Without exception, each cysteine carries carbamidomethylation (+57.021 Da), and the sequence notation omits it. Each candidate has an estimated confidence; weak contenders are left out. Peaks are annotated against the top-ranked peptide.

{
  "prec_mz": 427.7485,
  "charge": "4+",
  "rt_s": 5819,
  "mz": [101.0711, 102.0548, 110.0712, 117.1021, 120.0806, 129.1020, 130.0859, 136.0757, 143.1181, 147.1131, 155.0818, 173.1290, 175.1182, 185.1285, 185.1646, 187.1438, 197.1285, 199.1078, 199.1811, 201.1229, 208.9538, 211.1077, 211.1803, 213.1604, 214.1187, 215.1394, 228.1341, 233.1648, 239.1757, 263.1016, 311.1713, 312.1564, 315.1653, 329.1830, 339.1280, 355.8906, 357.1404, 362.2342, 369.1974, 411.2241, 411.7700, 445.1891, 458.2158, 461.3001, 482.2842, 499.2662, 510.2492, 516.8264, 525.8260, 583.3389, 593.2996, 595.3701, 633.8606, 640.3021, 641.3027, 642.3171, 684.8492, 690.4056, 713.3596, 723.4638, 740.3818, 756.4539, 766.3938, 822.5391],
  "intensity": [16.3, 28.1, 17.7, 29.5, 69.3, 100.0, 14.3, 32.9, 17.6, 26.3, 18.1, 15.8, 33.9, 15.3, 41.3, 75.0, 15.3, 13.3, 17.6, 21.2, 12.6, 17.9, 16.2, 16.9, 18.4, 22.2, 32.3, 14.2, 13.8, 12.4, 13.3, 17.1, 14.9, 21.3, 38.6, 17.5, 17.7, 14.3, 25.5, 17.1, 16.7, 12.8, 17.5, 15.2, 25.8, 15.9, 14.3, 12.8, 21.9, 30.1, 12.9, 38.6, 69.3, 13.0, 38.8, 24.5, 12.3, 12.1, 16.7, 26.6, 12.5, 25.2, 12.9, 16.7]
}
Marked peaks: 175.1182 [y1]; 369.1974 [y3]; 482.2842 [y4]; 595.3701 [y5]; 723.4638 [y6]; 362.2342 [y6(2+)]; 822.5391 [y7]; 411.7700 [y7(2+)]; 461.3001 [y8(2+)]; 525.8260 [y9(2+)]; 583.3389 [y10(2+)]; 633.8606 [y11(2+)]; 690.4056 [y12(2+)]; 228.1341 [b2]; 329.1830 [b3]; 516.8264 [y9-H2O(2+)]; 211.1077 [b2-NH3]; 311.1713 [b3-H2O]; 312.1564 [b3-NH3]; 101.0711 [imm(Q)]; 102.0548 [imm(E)]; 110.0712 [imm(H)]
Best hit: VQTLTDEVVKLIGHR
P(correct): 99%
Modifications: none | Precursor error: -1.8 ppm | Share of listed intensity explained: 35% | Backbone bonds with an ion: 12 of 14 | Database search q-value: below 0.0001 | Neutral mass: 1706.965 Da | Order not fixed by the main ion series: V1-Q2, G13-H14

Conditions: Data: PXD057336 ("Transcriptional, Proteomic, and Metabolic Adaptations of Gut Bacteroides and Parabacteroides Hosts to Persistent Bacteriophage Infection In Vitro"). Digested with trypsin. MS/MS on Orbitrap Exploris 480, fragmentation by HCD.